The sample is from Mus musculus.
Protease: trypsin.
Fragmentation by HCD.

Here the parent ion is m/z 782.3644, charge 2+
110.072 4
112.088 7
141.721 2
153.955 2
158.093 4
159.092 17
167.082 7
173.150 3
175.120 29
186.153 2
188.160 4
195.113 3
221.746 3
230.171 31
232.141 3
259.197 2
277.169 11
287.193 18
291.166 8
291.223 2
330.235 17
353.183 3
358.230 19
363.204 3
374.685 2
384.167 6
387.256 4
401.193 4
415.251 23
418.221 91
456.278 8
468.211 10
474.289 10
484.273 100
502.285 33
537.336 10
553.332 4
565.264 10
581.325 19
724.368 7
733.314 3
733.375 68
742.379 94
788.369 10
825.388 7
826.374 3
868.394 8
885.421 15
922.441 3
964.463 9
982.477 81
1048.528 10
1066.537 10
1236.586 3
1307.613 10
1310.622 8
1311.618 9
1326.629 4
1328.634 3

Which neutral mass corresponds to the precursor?
It comes to 1562.714 Da, via (m/z − 1.00728) × 2.

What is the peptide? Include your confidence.
1. (tmt)-GAGS(ph)PPPASDWGR [firm]

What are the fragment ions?
mz,ion
112.088,imm(R-17)
158.093,y_1-17
159.092,imm(W)
175.120,y_1
195.113,PP internal
230.171,intact tag
232.141,y_2
259.197,a_1
287.193,b_1
330.235,a_2
353.183,PPAS internal
358.230,b_2
363.204,PPPA internal
387.256,a_3
401.193,y_3-17
415.251,b_3
418.221,y_3
468.211,PPASD internal
484.273,b_4-98
565.264,PPPASD internal
581.325,b_5-98
733.375,p-98(2+)
788.369,y_7
868.394,y_8-17
885.421,y_8
964.463,y_9-18
982.477,y_9
1048.528,b_10-98

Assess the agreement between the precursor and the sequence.
Theoretical m/z 782.3614; mass error +3.9 ppm.

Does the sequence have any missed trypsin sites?
No missed sites.

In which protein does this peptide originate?
F-box only protein 4 (Fbxo4, Q8CHQ0), residues 8 to 20.

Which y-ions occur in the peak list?
y1, y2, y3, y7, y8 and y9.